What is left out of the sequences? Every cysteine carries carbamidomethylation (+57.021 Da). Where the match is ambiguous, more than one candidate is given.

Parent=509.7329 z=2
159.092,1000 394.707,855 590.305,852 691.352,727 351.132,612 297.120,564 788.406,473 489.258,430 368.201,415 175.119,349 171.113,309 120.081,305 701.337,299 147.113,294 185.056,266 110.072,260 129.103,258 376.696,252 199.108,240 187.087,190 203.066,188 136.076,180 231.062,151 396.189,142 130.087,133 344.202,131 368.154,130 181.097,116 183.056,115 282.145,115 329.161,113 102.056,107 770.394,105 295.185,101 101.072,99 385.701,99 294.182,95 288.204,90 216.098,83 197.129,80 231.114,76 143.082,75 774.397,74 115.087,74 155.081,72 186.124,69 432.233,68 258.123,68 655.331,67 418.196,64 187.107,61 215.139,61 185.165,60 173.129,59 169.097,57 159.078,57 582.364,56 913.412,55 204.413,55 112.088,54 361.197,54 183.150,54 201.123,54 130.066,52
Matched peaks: imm. R-NH3 112.088 | int(TG) 159.078 | imm. W 159.092 | int(PT-CO) 171.113 | y1 175.119 | int(PT-H2O) 181.097 | int(PT) 199.108 | a2 203.066 | b2 231.062 | int(AW) 258.123 | y2 361.197 | y7-H2O++ 385.701 | y7++ 394.707 | y3 432.233 | y4 489.258 | y5 590.305 | y6 691.352 | y7-H2O 770.394 | y7 788.406
Best hit: DDPTTGAWR (confidence 99%)
Molecular formula: C43H63N13O16; Precursor error: -0.3 ppm; Explained intensity: 48%; Backbone bonds with an ion: 7 of 8; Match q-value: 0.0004; Protein's organism: Homo sapiens; Precursor neutral mass: 1017.451 Da

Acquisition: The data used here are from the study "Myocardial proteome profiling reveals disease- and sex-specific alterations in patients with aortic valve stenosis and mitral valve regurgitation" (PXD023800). The sample originates from Homo sapiens. The peptides come from proteins digested with trypsin. Frag. method: HCD.